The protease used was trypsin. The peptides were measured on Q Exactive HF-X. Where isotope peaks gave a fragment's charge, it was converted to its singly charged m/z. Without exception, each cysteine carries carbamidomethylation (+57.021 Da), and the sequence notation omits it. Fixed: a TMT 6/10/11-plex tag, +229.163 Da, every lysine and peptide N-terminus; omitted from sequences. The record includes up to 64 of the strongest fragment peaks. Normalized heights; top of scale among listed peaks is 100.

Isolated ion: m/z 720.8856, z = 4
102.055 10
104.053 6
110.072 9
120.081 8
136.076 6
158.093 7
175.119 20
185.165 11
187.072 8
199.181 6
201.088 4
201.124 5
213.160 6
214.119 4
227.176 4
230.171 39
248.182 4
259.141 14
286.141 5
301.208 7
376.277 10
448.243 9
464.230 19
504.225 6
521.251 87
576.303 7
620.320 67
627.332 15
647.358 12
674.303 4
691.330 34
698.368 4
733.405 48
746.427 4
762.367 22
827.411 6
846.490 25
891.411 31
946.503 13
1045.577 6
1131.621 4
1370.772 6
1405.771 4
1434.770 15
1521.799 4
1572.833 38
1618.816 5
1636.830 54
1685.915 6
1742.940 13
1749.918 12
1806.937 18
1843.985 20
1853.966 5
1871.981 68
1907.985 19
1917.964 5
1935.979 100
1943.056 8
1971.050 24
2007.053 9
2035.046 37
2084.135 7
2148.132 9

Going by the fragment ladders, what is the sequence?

The 4+ precursor ion, m/z 720.8856, has neutral mass 2879.513 Da.

y ions: C-terminus first, starting mass water plus a proton (19.018):
y1 175.119: +156.101 = R
y 464.230: +289.111 = an unresolved gap
y 521.251: +57.021 = G
y 620.320: +99.069 = V
y 733.405: +113.085 = L/I
y 846.490: +113.085 = L/I
y 1131.621: +285.131 = possibly E + R, or V + W (order not shown)
Gap between the last y ion and the whole peptide (MH+): 1748.90 = an unresolved gap

Take a proton (1.007) as the start and read the b series from the N-terminus:
b1 301.208: +300.201 = A with the terminal +229.16
b2 448.243: +147.035 = M(+15.99)
b3 576.303: +128.060 = Q
b4 691.330: +115.027 = D
b5 762.367: +71.037 = A
b6 891.411: +129.044 = E
b 1434.770: +543.359 = an unresolved gap
b 1521.799: +87.029 = S
b 1636.830: +115.031 = D
b 1749.918: +113.088 = L/I
b 1806.937: +57.019 = G
b 1935.979: +129.042 = E
b 2035.046: +99.067 = V
b 2148.132: +113.086 = L/I

Combined: AM(+15.99)QDAE[gap 543.359]SDLGEVLLVG[gap 289.111]R. These steps give only the mass of each gap. L = Leu or Ile.

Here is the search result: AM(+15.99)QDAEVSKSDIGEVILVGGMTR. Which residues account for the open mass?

Gap 543.359 -> VSK(+229.16) (543.358)
Gap 289.111 -> GMT (289.110)
Peptide mass: 2879.514 Da (calculated).

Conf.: 0.99
Peaks accounted for: [(102.055, "immonium E"), (104.053, "immonium M"), (158.093, "y1-NH3+"), (175.119, "y1+"), (185.165, "internal VI-CO"), (187.072, "internal DA"), (199.181, "internal IL-CO"), (201.088, "internal AE"), (213.160, "internal VI"), (214.119, "internal VGG"), (227.176, "internal IL"), (230.171, "tag ion"), (259.141, "y2-NH3+"), (286.141, "internal DIG"), (301.208, "b1+"), (448.243, "b2+"), (464.230, "y4+"), (504.225, "y5-NH3+"), (521.251, "y5+"), (576.303, "b3+"), (620.320, "y6+"), (627.332, "b4-CH4SO+"), (647.358, "internal SKSD"), (674.303, "b4-NH3+"), (691.330, "b4+"), (698.368, "b5-CH4SO+"), (733.405, "y7+"), (762.367, "b5+"), (827.411, "b6-CH4SO+"), (846.490, "y8+"), (891.411, "b6+"), (1131.621, "y11+"), (1370.772, "b9-CH4SO+"), (1434.770, "b9+"), (1521.799, "b10+"), (1572.833, "b11-CH4SO+"), (1618.816, "b11-H2O+"), (1636.830, "b11+"), (1685.915, "b12-CH4SO+"), (1742.940, "b13-CH4SO+"), (1749.918, "b12+"), (1806.937, "b13+"), (1871.981, "b14-CH4SO+"), (1907.985, "a14+"), (1917.964, "b14-H2O+"), (1935.979, "b14+"), (1971.050, "b15-CH4SO+"), (2007.053, "a15+"), (2035.046, "b15+"), (2084.135, "b16-CH4SO+"), (2148.132, "b16+")]